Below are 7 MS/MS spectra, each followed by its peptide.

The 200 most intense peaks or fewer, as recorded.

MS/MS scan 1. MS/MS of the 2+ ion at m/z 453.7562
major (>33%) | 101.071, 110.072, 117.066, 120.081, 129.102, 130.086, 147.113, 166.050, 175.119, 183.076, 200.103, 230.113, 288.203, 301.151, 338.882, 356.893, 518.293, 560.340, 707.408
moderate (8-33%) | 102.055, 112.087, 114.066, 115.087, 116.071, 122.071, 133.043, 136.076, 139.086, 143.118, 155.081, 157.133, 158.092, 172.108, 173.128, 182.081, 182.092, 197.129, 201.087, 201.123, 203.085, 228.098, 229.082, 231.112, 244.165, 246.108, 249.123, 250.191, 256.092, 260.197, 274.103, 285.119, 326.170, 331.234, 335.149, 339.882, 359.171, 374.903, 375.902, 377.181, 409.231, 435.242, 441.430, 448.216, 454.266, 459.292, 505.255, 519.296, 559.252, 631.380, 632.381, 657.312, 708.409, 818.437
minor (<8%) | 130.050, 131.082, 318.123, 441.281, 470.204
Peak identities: 147.113 y1; 260.197 y2; 331.234 y3; 459.292 y4; 560.340 y5; 707.408 y6; 200.103 b2; 448.216 b4; 129.102 y1-H2O; 130.086 y1-NH3; 441.281 y4-H2O; 818.437 y7-NH3; 409.231 y7-H2O^2; 182.092 b2-H2O; 183.076 b2-NH3; 559.252 b5-NH3; 172.108 a2; 301.151 int(TQA); 359.171 int(QFT-H2O); 377.181 int(QFT); 101.071 Q immonium; 120.081 F immonium; 708.409 y6+i
Rank 1: AQFTQALK - confident, 99%
Molecular formula: C41H67N11O12
Theoretical neutral mass: 905.4971 Da
Error: +0.9 ppm
Explained intensity: 44%
Backbone bonds with an ion: 6 of 7

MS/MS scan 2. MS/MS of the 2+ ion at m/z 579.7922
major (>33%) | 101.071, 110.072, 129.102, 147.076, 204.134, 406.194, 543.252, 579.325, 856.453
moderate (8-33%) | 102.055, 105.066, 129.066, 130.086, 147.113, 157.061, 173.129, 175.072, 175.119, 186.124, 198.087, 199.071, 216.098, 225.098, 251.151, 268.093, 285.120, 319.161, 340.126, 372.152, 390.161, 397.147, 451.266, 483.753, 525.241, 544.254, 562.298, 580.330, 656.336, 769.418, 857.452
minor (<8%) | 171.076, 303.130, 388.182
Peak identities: 147.113 y1; 204.134 y2; 319.161 y3; 406.194 y4; 543.252 y5; 656.336 y6; 769.418 y7; 856.453 y8; 175.072 b2; 303.130 b3; 390.161 b4; 129.102 y1-H2O; 130.086 y1-NH3; 186.124 y2-H2O; 388.182 y4-H2O; 525.241 y5-H2O; 483.753 y9-H2O^2; 157.061 b2-H2O; 285.120 b3-H2O; 372.152 b4-H2O; 147.076 a2; 198.087 int(SQ-H2O); 216.098 int(SQ); 225.098 int(HS); 251.151 int(IH); 340.126 int(HSD); 397.147 int(HSDG); 451.266 int(SLIH); 101.071 Q immonium; 110.072 H immonium; 544.254 y5+i; 857.452 y8+i
Rank 1: SSQSLIHSDGK - confident, 99%
Molecular formula: C47H79N15O19
Theoretical neutral mass: 1157.5677 Da
Error: +1.9 ppm
Explained intensity: 82%
Backbone bonds with an ion: 9 of 10

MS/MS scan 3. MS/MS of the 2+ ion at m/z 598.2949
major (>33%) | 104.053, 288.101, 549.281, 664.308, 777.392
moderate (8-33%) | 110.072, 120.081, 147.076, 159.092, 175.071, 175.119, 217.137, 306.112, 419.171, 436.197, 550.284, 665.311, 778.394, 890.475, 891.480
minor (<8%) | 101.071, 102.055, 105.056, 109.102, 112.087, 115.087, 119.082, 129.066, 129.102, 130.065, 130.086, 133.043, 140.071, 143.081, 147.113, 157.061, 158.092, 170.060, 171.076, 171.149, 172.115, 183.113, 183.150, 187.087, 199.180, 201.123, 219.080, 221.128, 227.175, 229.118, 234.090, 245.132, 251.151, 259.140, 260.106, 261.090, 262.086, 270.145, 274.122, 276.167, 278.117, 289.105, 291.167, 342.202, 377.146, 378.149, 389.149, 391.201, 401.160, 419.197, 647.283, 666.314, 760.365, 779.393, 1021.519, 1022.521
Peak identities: 175.119 y1; 276.167 y2; 436.197 y3; 549.281 y4; 664.308 y5; 777.392 y6; 890.475 y7; 1021.519 y8; 175.071 b2; 306.112 b3; 419.197 b4; 158.092 y1-NH3; 259.140 y2-NH3; 419.171 y3-NH3; 647.283 y5-NH3; 760.365 y6-NH3; 157.061 b2-H2O; 288.101 b3-H2O; 147.076 a2; 278.117 a3; 391.201 a4; 199.180 int(IL-CO); 201.123 int(LD-CO); 217.137 int(MI-CO); 219.080 int(SM); 227.175 int(IL); 229.118 int(LD); 234.090 int(C(cam)T-CO); 245.132 int(MI); 262.086 int(C(cam)T); 274.122 int(IC(cam)); 342.202 int(ILD); 389.149 int(DIC(cam)); 104.053 M immonium; 112.087 R-NH3 immonium; 133.043 C(cam) immonium; 105.056 M immonium+i; 289.105 b3-H2O+i; 550.284 y4+i; 665.311 y5+i; 666.314 y5+2i; 778.394 y6+i; 779.393 y6+2i; 891.480 y7+i; 1022.521 y8+i
Rank 1: SSMILDIC(cam)TR - confident, 99%
Molecular formula: C48H86N14O17S2
Theoretical neutral mass: 1194.5737 Da
Error: +1.3 ppm
Explained intensity: 81%
Backbone bonds with an ion: 8 of 9
From protein: Complement C3 (C3, P01026)

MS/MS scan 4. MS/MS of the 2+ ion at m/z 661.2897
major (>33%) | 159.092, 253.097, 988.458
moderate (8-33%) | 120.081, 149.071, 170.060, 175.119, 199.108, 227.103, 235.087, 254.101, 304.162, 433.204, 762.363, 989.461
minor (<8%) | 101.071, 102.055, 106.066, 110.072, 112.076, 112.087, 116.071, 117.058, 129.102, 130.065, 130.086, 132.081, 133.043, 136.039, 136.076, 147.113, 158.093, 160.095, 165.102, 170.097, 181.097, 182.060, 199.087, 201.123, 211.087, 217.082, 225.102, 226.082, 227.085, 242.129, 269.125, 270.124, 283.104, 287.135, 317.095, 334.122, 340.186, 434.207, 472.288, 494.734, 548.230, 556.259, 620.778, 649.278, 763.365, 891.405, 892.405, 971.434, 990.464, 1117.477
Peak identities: 175.119 y1; 304.162 y2; 433.204 y3; 548.230 y4; 649.278 y5; 762.363 y6; 891.405 y7; 988.458 y8; 494.734 y8^2; 334.122 b2; 158.093 y1-NH3; 287.135 y2-NH3; 971.434 y8-NH3; 1117.477 y9-H2O; 270.124 b2-CH4SO; 199.108 int(PE-CO); 217.082 int(TD); 227.103 int(PE); 340.186 int(PEI); 556.259 int(PEITD); 102.055 E immonium; 112.087 R-NH3 immonium; 159.092 W immonium; 160.095 W immonium+i; 434.207 y3+i; 763.365 y6+i; 892.405 y7+i; 989.461 y8+i; 990.464 y8+2i
Rank 1: WM(ox)PEITDEER - confident, 99%
Molecular formula: C56H84N14O21S
Theoretical neutral mass: 1320.5656 Da
Error: -0.6 ppm
Explained intensity: 53%
Backbone bonds with an ion: 8 of 9
From protein: Afamin (Afm, P36953)

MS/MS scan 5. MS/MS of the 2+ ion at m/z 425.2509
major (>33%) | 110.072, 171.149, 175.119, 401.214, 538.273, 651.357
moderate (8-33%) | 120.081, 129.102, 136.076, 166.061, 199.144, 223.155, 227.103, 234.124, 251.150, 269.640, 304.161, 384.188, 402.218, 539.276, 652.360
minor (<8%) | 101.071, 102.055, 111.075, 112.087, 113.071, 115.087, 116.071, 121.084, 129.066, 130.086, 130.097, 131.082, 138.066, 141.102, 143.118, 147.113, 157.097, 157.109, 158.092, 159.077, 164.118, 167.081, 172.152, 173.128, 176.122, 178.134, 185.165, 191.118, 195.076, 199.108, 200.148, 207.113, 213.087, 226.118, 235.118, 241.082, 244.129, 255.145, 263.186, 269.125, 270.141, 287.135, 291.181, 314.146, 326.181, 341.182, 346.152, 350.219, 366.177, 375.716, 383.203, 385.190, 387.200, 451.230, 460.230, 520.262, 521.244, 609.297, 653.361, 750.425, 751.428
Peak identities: 175.119 y1; 304.161 y2; 401.214 y3; 538.273 y4; 269.640 y4^2; 651.357 y5; 326.181 y5^2; 750.425 y6; 375.716 y6^2; 199.144 b2; 157.109 y1-H2O; 158.092 y1-NH3; 287.135 y2-NH3; 383.203 y3-H2O; 384.188 y3-NH3; 520.262 y4-H2O; 521.244 y4-NH3; 171.149 a2; 199.108 int(PE-CO); 223.155 int(LH-CO); 227.103 int(PE); 235.118 int(HP); 251.150 int(LH); 350.219 int(VLH); 102.055 E immonium; 110.072 H immonium; 112.087 R-NH3 immonium; 111.075 H immonium+i; 172.152 a2+i; 176.122 y1+i; 200.148 b2+i; 270.141 y4^2+i; 385.190 y3-NH3+i; 402.218 y3+i; 539.276 y4+i; 652.360 y5+i; 653.361 y5+2i; 751.428 y6+i
Rank 1: VVLHPER - confident, 99%
Molecular formula: C38H64N12O10
Theoretical neutral mass: 848.4868 Da
Error: +0.5 ppm
Explained intensity: 78%
Backbone bonds with an ion: 6 of 6
From protein: Haptoglobin (Hp, P06866)

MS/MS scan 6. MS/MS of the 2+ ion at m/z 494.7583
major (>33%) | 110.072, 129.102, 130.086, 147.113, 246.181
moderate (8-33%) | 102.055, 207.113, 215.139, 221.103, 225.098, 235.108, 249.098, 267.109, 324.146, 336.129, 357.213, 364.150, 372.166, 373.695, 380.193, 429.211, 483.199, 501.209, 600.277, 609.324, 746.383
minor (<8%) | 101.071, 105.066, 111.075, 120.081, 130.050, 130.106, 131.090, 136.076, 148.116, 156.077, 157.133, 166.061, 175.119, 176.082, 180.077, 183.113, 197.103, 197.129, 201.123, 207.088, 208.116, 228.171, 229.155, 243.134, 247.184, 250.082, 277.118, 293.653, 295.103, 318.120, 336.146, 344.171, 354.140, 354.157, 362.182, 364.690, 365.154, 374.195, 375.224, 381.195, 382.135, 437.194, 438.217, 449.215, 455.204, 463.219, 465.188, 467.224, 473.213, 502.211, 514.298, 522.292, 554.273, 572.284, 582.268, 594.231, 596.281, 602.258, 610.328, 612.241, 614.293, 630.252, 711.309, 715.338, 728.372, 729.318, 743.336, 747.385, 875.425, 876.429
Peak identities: 147.113 y1; 246.181 y2; 375.224 y3; 522.292 y4; 609.324 y5; 746.383 y6; 373.695 y6^2; 875.425 y7; 438.217 y7^2; 243.134 b2; 380.193 b3; 467.224 b4; 614.293 b5; 743.336 b6; 129.102 y1-H2O; 130.086 y1-NH3; 228.171 y2-H2O; 229.155 y2-NH3; 357.213 y3-H2O; 728.372 y6-H2O; 364.690 y6-H2O^2; 429.211 y7-H2O^2; 362.182 b3-H2O; 449.215 b4-H2O; 596.281 b5-H2O; 215.139 a2; 715.338 a6; 197.103 int(HS-CO); 207.088 int(HS-H2O); 207.113 int(SF-CO); 225.098 int(HS); 235.108 int(SF); 249.098 int(EH-H2O); 267.109 int(EH); 277.118 int(FE); 336.129 int(EHS-H2O); 354.140 int(EHS); 354.157 int(HSF-H2O); 364.150 int(SFE); 372.166 int(HSF); 463.219 int(SFEV); 501.209 int(EHSF); 102.055 E immonium; 110.072 H immonium; 120.081 F immonium; 111.075 H immonium+i; 130.106 y1-H2O+i; 131.090 y1-NH3+i; 148.116 y1+i; 208.116 int(SF-CO)+i; 247.184 y2+i; 365.154 int(SFE)+i; 374.195 y6^2+i; 381.195 b3+i; 502.211 int(EHSF)+i; 610.328 y5+i; 747.385 y6+i; 876.429 y7+i
Rank 1: IEHSFEVK - confident, 99%
Molecular formula: C45H69N11O14
Theoretical neutral mass: 987.5025 Da
Error: -0.5 ppm
Explained intensity: 82%
Backbone bonds with an ion: 7 of 7

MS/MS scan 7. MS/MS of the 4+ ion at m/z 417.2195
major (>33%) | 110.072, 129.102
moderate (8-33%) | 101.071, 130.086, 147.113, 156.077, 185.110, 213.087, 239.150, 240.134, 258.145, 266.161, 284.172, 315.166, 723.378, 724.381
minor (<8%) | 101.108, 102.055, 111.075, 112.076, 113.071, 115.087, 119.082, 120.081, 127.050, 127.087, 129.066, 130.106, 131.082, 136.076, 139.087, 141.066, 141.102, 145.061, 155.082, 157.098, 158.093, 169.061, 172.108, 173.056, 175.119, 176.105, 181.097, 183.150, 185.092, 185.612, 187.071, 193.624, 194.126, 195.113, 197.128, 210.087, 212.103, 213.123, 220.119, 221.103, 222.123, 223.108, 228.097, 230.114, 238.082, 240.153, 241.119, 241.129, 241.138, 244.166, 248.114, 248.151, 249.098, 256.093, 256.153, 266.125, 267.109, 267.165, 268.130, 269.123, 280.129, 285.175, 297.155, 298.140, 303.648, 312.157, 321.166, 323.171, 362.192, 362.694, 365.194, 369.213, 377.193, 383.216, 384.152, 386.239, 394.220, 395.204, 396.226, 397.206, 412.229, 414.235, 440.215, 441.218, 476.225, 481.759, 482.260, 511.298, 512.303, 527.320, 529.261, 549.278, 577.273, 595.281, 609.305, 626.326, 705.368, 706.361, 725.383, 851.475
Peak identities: 147.113 y1; 284.172 y2; 412.229 y3; 511.298 y4; 256.153 y4^2; 626.326 y5; 723.378 y6; 362.192 y6^2; 851.475 y7; 258.145 b2; 315.166 b3; 414.235 b4; 529.261 b5; 129.102 y1-H2O; 130.086 y1-NH3; 266.161 y2-H2O; 394.220 y3-H2O; 395.204 y3-NH3; 609.305 y5-NH3; 705.368 y6-H2O; 481.759 y8-NH3^2; 240.134 b2-H2O; 241.119 b2-NH3; 297.155 b3-H2O; 298.140 b3-NH3; 396.226 b4-H2O; 397.206 b4-NH3; 101.108 a1; 386.239 a4; 312.157 int(PDV); 365.194 int(VQH); 440.215 int(PDVQ); 577.273 int(PDVQH); 101.071 Q immonium; 102.055 E immonium; 110.072 H immonium; 111.075 H immonium+i; 130.106 y1-H2O+i; 267.165 y2-H2O+i; 285.175 y2+i; 362.694 y6^2+i; 441.218 int(PDVQ)+i; 482.260 y8-NH3^2+i; 512.303 y4+i; 724.381 y6+i; 725.383 y6+2i
Rank 1: KEGVDGTQKPDVQHK - confident, 99%
Molecular formula: C70H116N22O25
Theoretical neutral mass: 1664.8482 Da
Error: +0.4 ppm
Explained intensity: 64%
Backbone bonds with an ion: 11 of 14
From protein: Alpha-1B-glycoprotein (A1bg, Q9EPH1)

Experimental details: The material is from Rattus norvegicus. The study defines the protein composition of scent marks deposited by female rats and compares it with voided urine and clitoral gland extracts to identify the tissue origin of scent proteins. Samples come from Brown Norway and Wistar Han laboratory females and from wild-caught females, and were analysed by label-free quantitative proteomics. The proteins underwent trypsin digestion.